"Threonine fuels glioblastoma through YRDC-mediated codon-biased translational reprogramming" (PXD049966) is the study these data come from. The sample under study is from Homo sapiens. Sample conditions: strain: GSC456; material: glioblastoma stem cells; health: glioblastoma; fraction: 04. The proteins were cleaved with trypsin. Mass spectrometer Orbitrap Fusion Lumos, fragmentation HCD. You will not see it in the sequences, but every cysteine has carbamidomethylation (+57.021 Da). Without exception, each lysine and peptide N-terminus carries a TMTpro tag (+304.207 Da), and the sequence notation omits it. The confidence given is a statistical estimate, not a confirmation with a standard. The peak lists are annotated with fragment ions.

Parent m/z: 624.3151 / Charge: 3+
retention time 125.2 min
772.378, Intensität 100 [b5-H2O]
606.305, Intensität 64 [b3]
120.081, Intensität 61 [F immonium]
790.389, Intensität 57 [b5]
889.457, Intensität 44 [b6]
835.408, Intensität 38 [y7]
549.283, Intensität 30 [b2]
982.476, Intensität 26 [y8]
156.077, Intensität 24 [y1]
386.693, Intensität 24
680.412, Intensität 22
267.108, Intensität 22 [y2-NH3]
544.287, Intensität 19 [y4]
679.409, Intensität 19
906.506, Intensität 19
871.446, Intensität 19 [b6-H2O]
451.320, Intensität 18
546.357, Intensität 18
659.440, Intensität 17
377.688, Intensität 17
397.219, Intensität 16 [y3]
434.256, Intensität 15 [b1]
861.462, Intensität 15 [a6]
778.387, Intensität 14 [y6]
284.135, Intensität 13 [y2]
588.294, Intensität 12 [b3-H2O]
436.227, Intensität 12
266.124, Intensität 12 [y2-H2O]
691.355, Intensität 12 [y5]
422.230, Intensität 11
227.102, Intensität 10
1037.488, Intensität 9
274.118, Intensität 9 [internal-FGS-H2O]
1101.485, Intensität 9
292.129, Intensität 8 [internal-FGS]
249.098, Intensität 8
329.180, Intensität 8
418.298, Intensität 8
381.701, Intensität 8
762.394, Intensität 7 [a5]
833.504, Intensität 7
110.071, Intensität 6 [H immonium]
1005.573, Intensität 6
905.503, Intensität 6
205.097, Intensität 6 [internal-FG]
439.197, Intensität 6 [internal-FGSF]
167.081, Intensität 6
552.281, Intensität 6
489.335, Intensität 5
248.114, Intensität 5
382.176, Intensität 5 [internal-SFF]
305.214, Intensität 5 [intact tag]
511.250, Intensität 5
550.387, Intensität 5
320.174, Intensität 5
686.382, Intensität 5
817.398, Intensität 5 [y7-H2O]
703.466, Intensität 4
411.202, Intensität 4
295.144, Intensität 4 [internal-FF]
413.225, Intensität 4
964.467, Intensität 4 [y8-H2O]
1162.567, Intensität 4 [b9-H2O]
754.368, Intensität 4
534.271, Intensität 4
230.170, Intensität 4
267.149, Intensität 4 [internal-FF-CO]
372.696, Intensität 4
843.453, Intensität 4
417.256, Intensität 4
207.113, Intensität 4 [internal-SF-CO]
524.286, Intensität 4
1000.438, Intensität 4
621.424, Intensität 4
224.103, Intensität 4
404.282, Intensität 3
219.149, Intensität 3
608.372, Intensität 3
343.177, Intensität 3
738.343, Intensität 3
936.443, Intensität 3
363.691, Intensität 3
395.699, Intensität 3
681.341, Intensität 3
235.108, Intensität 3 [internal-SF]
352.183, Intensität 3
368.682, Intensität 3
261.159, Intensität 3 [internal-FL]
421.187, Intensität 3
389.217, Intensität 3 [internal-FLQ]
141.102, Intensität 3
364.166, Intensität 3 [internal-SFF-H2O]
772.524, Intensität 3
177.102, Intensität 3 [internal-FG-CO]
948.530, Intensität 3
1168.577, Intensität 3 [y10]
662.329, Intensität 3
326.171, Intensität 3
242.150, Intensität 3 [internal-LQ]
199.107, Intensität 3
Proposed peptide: EDGPSVFGSFFLQH (prob. 99%)
PTMs: only the fixed ones | Elemental formula: C81[13C]7H124N18[15N]2O25 | Calculated monoisotopic mass: 1869.9222 Da | Precursor error: +0.7 ppm | Bond coverage: 13 of 13 | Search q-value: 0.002 | Species: Homo sapiens | Precursor neutral mass: 1869.923 Da | Residues whose order the peaks leave open: none